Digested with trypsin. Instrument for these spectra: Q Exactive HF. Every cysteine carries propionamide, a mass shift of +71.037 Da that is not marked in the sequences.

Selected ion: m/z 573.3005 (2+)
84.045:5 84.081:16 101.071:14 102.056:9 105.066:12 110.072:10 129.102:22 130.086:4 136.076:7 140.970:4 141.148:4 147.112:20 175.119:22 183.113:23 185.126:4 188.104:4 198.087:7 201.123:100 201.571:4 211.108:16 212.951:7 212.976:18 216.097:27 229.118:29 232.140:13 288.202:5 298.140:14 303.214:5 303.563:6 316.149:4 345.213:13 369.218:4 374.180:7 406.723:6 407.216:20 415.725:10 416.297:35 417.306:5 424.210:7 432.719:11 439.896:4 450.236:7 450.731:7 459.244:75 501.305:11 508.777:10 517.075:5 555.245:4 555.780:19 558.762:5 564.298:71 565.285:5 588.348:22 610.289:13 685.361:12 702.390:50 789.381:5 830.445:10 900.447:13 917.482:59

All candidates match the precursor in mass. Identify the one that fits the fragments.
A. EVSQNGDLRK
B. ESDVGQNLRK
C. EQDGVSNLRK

EVSQNGDLRK, labeled A. Matches (b and y ions) = 12 for A, 4 for B and 4 for C.

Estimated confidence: almost certain, 99%
Ion assignments:
E-H2O immonium 84.045
K-NH3 immonium 84.081
Q immonium 101.071
a1 102.056
y1-H2O 129.102
y1-NH3 130.086
y1 147.112
internal SQ-CO 188.104
internal SQ-H2O 198.087
a2 201.123
b2-H2O 211.108
internal SQ 216.097
b2 229.118
b3-H2O 298.140
y2 303.214
b3 316.149
y7-H2O++ 406.723
y7-NH3++ 407.216
y7++ 415.725
y3 416.297
y8-H2O++ 450.236
y8-NH3++ 450.731
y8++ 459.244
y9++ 508.777
prec-H2O++ 564.298
y5 588.348
y6-NH3 685.361
y6 702.390
y7 830.445
y8-NH3 900.447
y8 917.482